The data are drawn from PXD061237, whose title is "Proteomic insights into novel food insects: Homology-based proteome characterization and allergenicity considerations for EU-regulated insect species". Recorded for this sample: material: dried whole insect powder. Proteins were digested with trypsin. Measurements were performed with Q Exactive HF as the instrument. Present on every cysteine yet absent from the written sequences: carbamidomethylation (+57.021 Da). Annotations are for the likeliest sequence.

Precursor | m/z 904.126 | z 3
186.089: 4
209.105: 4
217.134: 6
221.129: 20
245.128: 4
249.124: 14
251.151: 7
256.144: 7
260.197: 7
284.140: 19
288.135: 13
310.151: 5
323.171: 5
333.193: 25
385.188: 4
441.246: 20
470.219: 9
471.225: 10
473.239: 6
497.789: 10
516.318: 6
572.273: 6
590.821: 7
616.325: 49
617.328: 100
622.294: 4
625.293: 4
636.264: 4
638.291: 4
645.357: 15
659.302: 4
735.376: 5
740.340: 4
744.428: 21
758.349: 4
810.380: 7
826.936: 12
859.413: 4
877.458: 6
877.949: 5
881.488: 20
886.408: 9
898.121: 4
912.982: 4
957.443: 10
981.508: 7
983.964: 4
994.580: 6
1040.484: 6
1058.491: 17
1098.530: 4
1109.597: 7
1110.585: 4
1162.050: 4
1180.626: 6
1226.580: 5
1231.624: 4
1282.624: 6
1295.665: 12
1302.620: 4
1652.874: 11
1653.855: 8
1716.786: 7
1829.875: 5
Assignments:
| m/z | ion |
|---|---|
| 260.197 | y2 |
| 516.318 | y4 |
| 645.357 | y5 |
| 744.428 | y6 |
| 881.488 | y7 |
| 441.246 | y7++ |
| 994.580 | y8 |
| 497.789 | y8++ |
| 1109.597 | y9 |
| 1180.626 | y10 |
| 590.821 | y10++ |
| 1295.665 | y11 |
| 1652.874 | y14 |
| 826.936 | y14++ |
| 877.458 | y15++ |
| 912.982 | y16++ |
| 981.508 | y17++ |
| 1231.624 | y22++ |
| 249.124 | b2 |
| 636.264 | b6 |
| 886.408 | b8 |
| 957.443 | b9 |
| 1058.491 | b10 |
| 1302.620 | b12 |
| 1716.786 | b16 |
| 1829.875 | b17 |
| 983.964 | b18++ |
| 1162.050 | b21++ |
| 1282.624 | b23++ |
| 288.135 | b3-H2O |
| 470.219 | b9-H2O++ |
| 1040.484 | b10-H2O |
| 221.129 | a2 |
| 898.121 | prec-H2O+++ |
| 186.089 | int(GQ) |
| 209.105 | int(HA) |
| 217.134 | int(PF-CO) |
| 245.128 | int(PF) |
| 251.151 | int(LH) |
| 310.151 | int(HAT) |
| 473.239 | int(PFLD) |
| 659.302 | int(PFLDAD) |
Best hit: FTGQSDLHATPFLDADLHVEQQIK [99%]
Mods: none; Formula: C121H184N32O39; Cleavages seen: 18 of 23; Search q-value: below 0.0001; Stretches of unproven order: F1-T2, G3-D6, P11-F12